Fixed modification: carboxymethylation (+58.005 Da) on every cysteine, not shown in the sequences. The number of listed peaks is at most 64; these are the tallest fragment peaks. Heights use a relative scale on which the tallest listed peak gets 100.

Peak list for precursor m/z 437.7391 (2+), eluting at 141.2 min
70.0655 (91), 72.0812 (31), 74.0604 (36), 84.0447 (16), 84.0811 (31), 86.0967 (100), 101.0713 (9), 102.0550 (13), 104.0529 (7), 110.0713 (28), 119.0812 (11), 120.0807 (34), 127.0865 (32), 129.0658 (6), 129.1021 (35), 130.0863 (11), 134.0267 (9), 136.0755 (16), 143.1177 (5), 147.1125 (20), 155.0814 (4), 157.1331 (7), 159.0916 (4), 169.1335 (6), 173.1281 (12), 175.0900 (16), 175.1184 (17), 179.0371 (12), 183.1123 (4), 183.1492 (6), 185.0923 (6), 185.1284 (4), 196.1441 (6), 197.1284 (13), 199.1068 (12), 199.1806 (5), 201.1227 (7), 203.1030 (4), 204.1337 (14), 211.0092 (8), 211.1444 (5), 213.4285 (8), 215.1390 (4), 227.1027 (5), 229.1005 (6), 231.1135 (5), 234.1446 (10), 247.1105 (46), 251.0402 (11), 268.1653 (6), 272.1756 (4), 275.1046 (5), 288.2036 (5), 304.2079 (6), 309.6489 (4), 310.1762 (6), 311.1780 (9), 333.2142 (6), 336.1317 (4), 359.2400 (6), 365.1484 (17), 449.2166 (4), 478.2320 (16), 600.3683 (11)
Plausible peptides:
- CLGPLVSK, 90%
PTMs: only the fixed ones | Formula: C38H67N9O12S | Mass error: +0.8 ppm | Bond coverage: 5 of 7
Peak annotations:
86.0967 → L/I immonium
70.0655 → P immonium
247.1105 → a2
129.1021 → y1-H2O
84.0811 → K-NH3 immonium
72.0812 → V immonium
147.1125 → y1
130.0863 → y1-NH3
600.3683 → y6
234.1446 → y2
134.0267 → a1
333.2142 → y3
268.1653 → int. LGP
275.1046 → b2
215.1390 → y4-NH3 2+
272.1756 → y5 2+

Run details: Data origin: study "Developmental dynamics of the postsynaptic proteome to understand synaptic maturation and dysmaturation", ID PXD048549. The study covers Callithrix jacchus and Mus musculus. For digestion, trypsin was used. How were the spectra acquired? On Q Exactive HF-X, using HCD.